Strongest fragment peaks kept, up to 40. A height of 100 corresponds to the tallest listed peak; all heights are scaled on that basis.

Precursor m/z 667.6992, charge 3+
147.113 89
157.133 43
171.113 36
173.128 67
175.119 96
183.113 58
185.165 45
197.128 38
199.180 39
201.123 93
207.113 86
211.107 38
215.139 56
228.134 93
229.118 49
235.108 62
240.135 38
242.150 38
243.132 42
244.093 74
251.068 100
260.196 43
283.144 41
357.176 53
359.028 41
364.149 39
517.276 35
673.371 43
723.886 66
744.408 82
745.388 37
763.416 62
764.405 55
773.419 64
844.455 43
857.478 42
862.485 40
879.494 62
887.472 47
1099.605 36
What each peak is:
147.113: y1
211.107: b2-17
228.134: b2
260.196: y2
357.176: b3
673.371: y12^2+
723.886: y13^2+
773.419: y14^2+
887.472: y16^2+
Likeliest peptide: LNEVVTSDGEDVKLEILK
Estimated confidence: 90%
PTMs: none | Molecular formula: C87H149N21O32 | Calculated mass: 2000.0678 Da | Mass error: +4.0 ppm | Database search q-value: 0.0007 | Neutral mass: 2000.076 Da | Stretches of unproven order: L1-N2, S7-I16

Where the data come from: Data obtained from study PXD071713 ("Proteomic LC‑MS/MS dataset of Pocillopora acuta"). Sample origin: Pocillopora acuta. The sample: material: whole larvae (pool of 10); time: planula larva. The digest was prepared with trypsin. The measurements used Q Exactive HF as the mass spectrometer and HCD for fragmentation.